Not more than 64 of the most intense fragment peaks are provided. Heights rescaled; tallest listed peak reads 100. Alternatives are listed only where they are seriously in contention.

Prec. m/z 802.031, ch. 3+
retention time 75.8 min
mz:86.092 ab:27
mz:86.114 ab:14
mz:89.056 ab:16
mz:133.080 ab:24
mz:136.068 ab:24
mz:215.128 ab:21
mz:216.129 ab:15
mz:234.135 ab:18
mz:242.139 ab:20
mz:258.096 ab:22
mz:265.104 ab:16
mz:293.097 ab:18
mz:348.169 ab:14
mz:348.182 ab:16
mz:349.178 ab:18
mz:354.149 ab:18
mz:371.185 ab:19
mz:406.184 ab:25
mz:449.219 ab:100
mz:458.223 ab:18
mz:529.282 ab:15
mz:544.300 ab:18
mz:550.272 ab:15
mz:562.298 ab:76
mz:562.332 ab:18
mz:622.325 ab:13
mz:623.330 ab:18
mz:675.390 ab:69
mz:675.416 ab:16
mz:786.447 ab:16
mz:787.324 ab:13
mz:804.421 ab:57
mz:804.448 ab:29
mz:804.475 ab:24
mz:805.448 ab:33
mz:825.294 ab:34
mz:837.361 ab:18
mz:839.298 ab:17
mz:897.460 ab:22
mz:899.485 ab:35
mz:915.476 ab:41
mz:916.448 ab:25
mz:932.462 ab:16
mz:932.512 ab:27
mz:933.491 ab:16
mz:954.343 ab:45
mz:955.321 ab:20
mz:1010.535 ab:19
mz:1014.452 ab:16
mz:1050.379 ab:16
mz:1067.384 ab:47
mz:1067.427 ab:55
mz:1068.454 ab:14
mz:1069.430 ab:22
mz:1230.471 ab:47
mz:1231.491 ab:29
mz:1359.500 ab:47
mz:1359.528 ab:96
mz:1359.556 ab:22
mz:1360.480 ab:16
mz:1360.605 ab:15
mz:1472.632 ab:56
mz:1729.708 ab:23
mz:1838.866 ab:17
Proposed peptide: N(deam)DDNIDHEIYELQEILTNSK [0.75]; alternatively NDDN(deam)IDHEIYELQEILTNSK [0.20]
Localization is not certain.
Observed mass: 2403.071 Da
Assignments for the leading candidate: {"234.135": "y2 +SK", "348.182": "y3 +N", "449.219": "y4 +T", "562.332": "y5 +L", "675.416": "y6 +I", "804.448": "y7 +E", "932.512": "y8 +Q", "916.448": "y15^2+", "825.294": "b7", "954.343": "b8 +E", "1067.427": "b9 +I", "1230.471": "b10 +Y", "1359.528": "b11 +E", "1472.632": "b12 +L", "1729.708": "b14 +QE", "216.129": "y2-H2O", "544.300": "y5-H2O", "786.447": "y7-H2O", "915.476": "y8-NH3", "1050.379": "b9-NH3", "371.185": "internal-ELQ", "1231.491": "b10 13C"}

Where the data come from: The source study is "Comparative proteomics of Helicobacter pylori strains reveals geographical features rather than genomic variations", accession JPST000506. Enzymatic digestion was performed using trypsin.